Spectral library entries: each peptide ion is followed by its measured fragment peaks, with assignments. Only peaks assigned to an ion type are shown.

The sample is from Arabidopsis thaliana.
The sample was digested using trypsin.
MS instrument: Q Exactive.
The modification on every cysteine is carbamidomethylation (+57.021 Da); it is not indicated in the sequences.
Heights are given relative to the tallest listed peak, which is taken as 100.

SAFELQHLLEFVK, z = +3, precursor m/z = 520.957
- 120.082/100 [imm(F)]
- 129.103/19 [y1-H2O]
- 130.087/23 [y1-NH3]
- 131.082/100 [a2]
- 147.113/27 [y1]
- 159.077/38 [b2]
- 197.129/11 [y3²⁺]
- 242.151/7 [internal-LQ]
- 246.182/12 [y2]
- 249.124/24 [internal-FE-CO]
- 251.151/8 [internal-HL]
- 277.120/28 [internal-FE]
- 379.210/3 [internal-LQH]
- 390.201/8 [internal-FEL]
- 393.251/9 [y3]
- 443.265/12 [y7²⁺]
- 493.281/3 [internal-HLLE]
- 498.289/8 [y8-H2O²⁺]
- 498.788/8 [y8-H2O²⁺ isotope]
- 563.833/10 [y9²⁺]
- 619.348/9 [y10-H2O²⁺]
- 628.354/10 [y10²⁺]
- 635.377/15 [y5]
- 748.459/16 [y6]
- 885.520/24 [y7]
- 996.558/4 [y8-NH3]
- 1013.581/4 [y8]
- 1126.665/4 [y9]
Est. probability: 99%

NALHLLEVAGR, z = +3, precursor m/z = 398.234
- 152.094/4 [y3²⁺]
- 158.093/31 [a2]
- 175.120/25 [y1]
- 215.116/7 [y2-NH3]
- 223.157/8 [internal-LH-CO]
- 232.143/27 [y2]
- 251.152/33 [internal-LH]
- 286.153/6 [y3-NH3]
- 303.179/100 [y3]
- 322.191/7 [internal-ALH]
- 364.237/5 [internal-LHL]
- 402.249/65 [y4]
- 436.234/9 [b4]
- 447.768/8 [y8²⁺]
- 513.280/20 [y5-H2O]
- 531.293/36 [y5]
- 644.377/32 [y6]
- 757.466/39 [y7]
Est. probability: 99%

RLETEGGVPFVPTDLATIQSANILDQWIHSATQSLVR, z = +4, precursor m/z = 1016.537
- 171.113/4 [internal-PT-CO]
- 175.120/9 [y1]
- 199.109/4 [internal-PT]
- 217.134/21 [internal-PF-CO]
- 245.129/34 [internal-PF]
- 296.125/8 [internal-PTD-H2O]
- 314.136/30 [internal-PTD]
- 344.198/16 [internal-VPF]
- 421.723/4 [b8²⁺]
- 427.221/15 [internal-PTDL]
- 470.253/15 [b9²⁺]
- 474.306/5 [y4]
- 498.256/13 [internal-PTDLA]
- 543.785/4 [b10²⁺]
- 599.305/6 [internal-PTDLAT]
- 602.367/4 [y5]
- 629.330/4 [b5]
- 657.327/5 [internal-PFVPTD]
- 703.412/7 [y6]
- 713.388/4 [y12²⁺]
- 743.372/18 [b7]
- 774.452/8 [y7]
- 814.446/26 [a8]
- 824.432/5 [b8-H2O]
- 827.442/5 [y14²⁺]
- 842.441/100 [b8]
- 861.483/23 [y8]
- 941.008/7 [y16²⁺]
- 960.181/4 [y26³⁺]
- 976.527/9 [y17²⁺]
- 998.542/34 [y9]
- 1020.043/18 [y18²⁺]
- 1058.567/9 [a10]
- 1075.068/5 [y19-H2O²⁺]
- 1075.561/19 [y19-NH3²⁺]
- 1084.073/17 [y19²⁺]
- 1086.563/41 [b10]
- 1111.627/13 [y10]
- 1140.622/13 [y20²⁺]
- 1157.637/31 [a11]
- 1185.632/74 [b11]
- 1191.146/17 [y21²⁺]
- 1218.151/4 [y22-NH3²⁺]
- 1226.662/12 [y22²⁺]
- 1283.198/4 [y23²⁺]
- 1297.709/8 [y11]
- 1425.769/10 [y12]
- 1430.764/6 [y26-H2O²⁺]
- 1439.769/23 [y26²⁺]
- 1498.759/4 [b14]
- 1540.799/8 [y13]
- 1653.881/8 [y14]
Est. probability: 99%

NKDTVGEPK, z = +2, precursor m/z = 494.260
- 129.103/75 [y1-H2O]
- 130.087/13 [y1-NH3]
- 147.114/35 [y1]
- 189.088/9 [internal-DT-CO]
- 201.124/4 [internal-TV]
- 217.084/4 [internal-DT]
- 225.135/3 [b2-H2O]
- 226.119/20 [b2-NH3]
- 226.156/19 [y2-H2O]
- 243.148/8 [b2]
- 244.167/100 [y2]
- 341.145/6 [b3-NH3]
- 355.199/4 [y3-H2O]
- 358.173/7 [b3]
- 373.173/3 [internal-DTVG]
- 430.232/16 [y4]
- 437.241/9 [y8²⁺]
- 485.750/9 [precursor-NH3²⁺]
- 529.301/8 [y5]
- 630.349/24 [y6]
- 744.356/5 [b7]
- 745.376/52 [y7]
- 873.471/3 [y8]
Est. probability: 99%

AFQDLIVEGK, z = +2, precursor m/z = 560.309
- 120.082/100 [imm(F)]
- 129.103/19 [y1-H2O]
- 130.087/7 [y1-NH3]
- 147.114/10 [y1]
- 185.167/6 [internal-IV-CO]
- 186.126/6 [y2-H2O]
- 191.119/59 [a2]
- 201.125/5 [internal-DL-CO]
- 204.135/24 [y2]
- 213.161/5 [internal-IV]
- 219.114/15 [b2]
- 227.177/2 [internal-LI]
- 229.119/11 [internal-DL]
- 244.096/9 [internal-QD]
- 276.136/6 [internal-FQ]
- 315.168/17 [y3-H2O]
- 333.178/19 [y3]
- 342.203/12 [internal-DLI]
- 357.178/9 [internal-QDL]
- 391.162/4 [internal-FQD]
- 432.247/30 [y4]
- 441.276/2 [internal-DLIV]
- 442.252/14 [y8-H2O²⁺]
- 470.261/6 [internal-QDLI]
- 545.332/17 [y5]
- 658.417/15 [y6]
- 773.444/27 [y7]
- 883.488/2 [y8-H2O]
- 884.476/18 [y8-NH3]
- 901.506/15 [y8]
Est. probability: 99%

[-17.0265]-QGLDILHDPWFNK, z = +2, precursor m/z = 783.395
- 120.082/47 [imm(F)]
- 129.103/55 [y1-H2O]
- 130.087/16 [y1-NH3]
- 147.114/26 [y1]
- 159.093/17 [imm(W)]
- 201.125/8 [internal-LD-CO]
- 229.119/6 [internal-LD]
- 243.148/6 [y2-H2O]
- 244.131/17 [y2-NH3]
- 251.152/6 [internal-LH]
- 253.094/23 [internal-HD]
- 254.151/8 [a3]
- 261.157/44 [y2]
- 282.146/16 [b3]
- 284.141/15 [internal-PW]
- 366.179/17 [internal-LHD]
- 397.174/87 [b4]
- 408.227/34 [y3]
- 431.211/10 [internal-PWF]
- 472.227/11 [y7²⁺]
- 479.265/8 [internal-DILH]
- 482.264/39 [a5]
- 510.259/36 [b5]
- 528.772/6 [y8²⁺]
- 545.252/6 [internal-PWFN]
- 546.239/7 [internal-DPWF]
- 594.306/11 [y4]
- 623.344/9 [b6]
- 674.338/9 [y5-NH3]
- 691.360/100 [y5]
- 732.413/8 [a7]
- 760.403/20 [b7]
- 806.385/17 [y6]
- 875.431/97 [b8]
- 943.446/28 [y7]
- 972.483/14 [b9]
- 1056.529/18 [y8]
- 1130.564/14 [a10]
- 1158.566/22 [b10]
- 1305.634/9 [b11]
Est. probability: 99%